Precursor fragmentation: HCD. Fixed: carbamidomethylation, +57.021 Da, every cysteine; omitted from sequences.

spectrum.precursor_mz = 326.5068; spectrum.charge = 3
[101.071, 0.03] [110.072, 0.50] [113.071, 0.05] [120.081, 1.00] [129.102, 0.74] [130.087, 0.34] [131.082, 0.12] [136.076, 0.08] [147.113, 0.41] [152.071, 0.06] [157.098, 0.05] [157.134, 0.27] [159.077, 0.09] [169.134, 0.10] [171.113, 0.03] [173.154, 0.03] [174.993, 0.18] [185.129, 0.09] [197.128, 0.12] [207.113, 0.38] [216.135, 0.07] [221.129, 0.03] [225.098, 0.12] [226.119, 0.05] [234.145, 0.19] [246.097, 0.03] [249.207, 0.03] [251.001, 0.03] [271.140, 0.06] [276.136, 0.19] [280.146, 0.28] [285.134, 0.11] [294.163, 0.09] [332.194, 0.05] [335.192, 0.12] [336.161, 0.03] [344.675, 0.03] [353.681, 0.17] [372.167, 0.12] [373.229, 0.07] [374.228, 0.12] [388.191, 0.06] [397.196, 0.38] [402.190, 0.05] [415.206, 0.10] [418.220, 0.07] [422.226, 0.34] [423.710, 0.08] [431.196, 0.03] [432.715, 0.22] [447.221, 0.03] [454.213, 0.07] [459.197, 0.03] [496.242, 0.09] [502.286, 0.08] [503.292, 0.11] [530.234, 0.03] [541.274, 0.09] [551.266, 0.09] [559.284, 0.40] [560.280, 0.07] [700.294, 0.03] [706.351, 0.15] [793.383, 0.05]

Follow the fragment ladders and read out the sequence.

The 3+ precursor ion, m/z 326.5068, has neutral mass 976.499 Da.

The y ladder begins at 19.018 (water plus a proton) and is read from the C-terminus:
y1 147.113: +128.095 = K
y2 234.145: +87.032 = S
y3 335.192: +101.047 = T
y4 422.226: +87.034 = S
y5 559.284: +137.058 = H
y6 706.351: +147.067 = F
y7 793.383: +87.032 = S
From the end of the y ladder to the whole peptide (MH+): 184.12 = possibly A + L/I (order not shown)

Sequence with mass gaps: {184.12}SFHSTSK.

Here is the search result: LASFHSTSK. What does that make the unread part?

184.12 = LA (calculated 184.121)
The whole peptide comes to 976.498 Da, against 976.499 measured.

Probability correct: 0.99
Peak annotations: 110.072 [H immonium] | 120.081 [F immonium] | 129.102 [y1-H2O] | 130.087 [y1-NH3] | 131.082 [internal AS-CO] | 147.113 [y1] | 157.134 [a2] | 159.077 [internal AS] | 185.129 [b2] | 216.135 [y2-H2O] | 225.098 [internal HS] | 234.145 [y2] | 271.140 [y5-H2O 2+] | 280.146 [y5 2+] | 285.134 [internal FH] | 335.192 [y3] | 344.675 [y6-H2O 2+] | 353.681 [y6 2+] | 372.167 [internal SFH] | 388.191 [y7-H2O 2+] | 397.196 [y7 2+] | 422.226 [y4] | 423.710 [y8-H2O 2+] | 432.715 [y8 2+] | 459.197 [internal SFHS] | 541.274 [y5-H2O] | 559.284 [y5] | 706.351 [y6] | 793.383 [y7]